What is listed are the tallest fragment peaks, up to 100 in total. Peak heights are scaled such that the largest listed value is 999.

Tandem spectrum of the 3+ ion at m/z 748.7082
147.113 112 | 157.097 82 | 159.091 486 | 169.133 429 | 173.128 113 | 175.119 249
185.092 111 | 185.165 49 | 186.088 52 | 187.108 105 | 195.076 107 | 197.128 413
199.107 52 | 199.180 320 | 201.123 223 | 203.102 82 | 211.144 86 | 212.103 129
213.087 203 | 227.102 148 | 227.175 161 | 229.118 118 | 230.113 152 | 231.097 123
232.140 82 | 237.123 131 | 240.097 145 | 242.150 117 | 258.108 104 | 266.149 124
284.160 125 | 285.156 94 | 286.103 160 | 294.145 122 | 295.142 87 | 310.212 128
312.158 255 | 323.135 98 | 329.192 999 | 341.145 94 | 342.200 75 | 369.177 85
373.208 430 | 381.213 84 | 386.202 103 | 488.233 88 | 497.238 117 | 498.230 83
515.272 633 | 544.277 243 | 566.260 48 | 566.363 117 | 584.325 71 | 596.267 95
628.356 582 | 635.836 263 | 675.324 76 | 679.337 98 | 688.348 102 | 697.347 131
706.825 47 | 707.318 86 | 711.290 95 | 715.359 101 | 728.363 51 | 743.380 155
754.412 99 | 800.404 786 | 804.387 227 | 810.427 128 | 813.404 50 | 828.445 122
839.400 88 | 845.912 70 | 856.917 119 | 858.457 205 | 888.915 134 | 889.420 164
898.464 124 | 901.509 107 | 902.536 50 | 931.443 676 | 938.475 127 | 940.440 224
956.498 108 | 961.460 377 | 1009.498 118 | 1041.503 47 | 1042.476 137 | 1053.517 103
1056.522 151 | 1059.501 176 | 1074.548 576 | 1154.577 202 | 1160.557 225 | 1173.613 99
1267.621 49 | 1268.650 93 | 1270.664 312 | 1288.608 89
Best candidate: ETVGQSLLQQTQMGDIWPGR
Match confidence: 99%
Other contenders: none
Calculated mass: 2243.1005 Da; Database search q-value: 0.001; Source protein: Synaptotagmin-like protein 4 (Sytl4, Q8VHQ7); Residues: 150-169; Organism: Rattus norvegicus; Neutral mass: 2243.103 Da; Order not shown by the fragments: E1-T2, V3-L7
Fragment annotation: imm. W (159.091), y1 (175.119), a2 (203.102), b2-H2O (213.087), b2 (231.097), y2 (232.140), int VGQ (285.156), b3-H2O (312.158), y3 (329.192), b4-H2O (369.177), int TVGQ (386.202), b5-H2O (497.238), y4 (515.272), y5 (628.356), b7-H2O (697.347), b7 (715.359), y6 (743.380), y7 (800.404), b8-H2O (810.427), y14-NH3++ (813.404), b8 (828.445), y15-NH3++ (856.917), y8 (931.443), b9 (956.498), y9-NH3 (1042.476), y9 (1059.501), y10 (1160.557), y11 (1288.608)

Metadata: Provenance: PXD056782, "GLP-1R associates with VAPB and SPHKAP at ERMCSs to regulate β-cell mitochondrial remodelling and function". The specimen is from Rattus norvegicus. The study asks how the activated GLP-1 receptor in pancreatic beta cells links to mitochondrial remodelling. Anti-FLAG co-immunoprecipitates from rat INS-1 832/3 cells stably expressing SNAP/FLAG-tagged human GLP-1R were analysed by label-free LC-MS/MS to define receptor interactors under vehicle versus brief agonist stimulation. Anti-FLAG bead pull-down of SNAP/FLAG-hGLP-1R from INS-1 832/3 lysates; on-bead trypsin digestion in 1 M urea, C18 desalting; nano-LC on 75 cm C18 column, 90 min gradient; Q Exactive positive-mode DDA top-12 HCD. Conditions of this sample: material: beta cell line (insulinoma cells); extract: anti-FLAG co-immunoprecipitate, on-bead tryptic digest. Peptides were produced with trypsin as the protease. MS2 spectra: HCD, acquired on Q Exactive.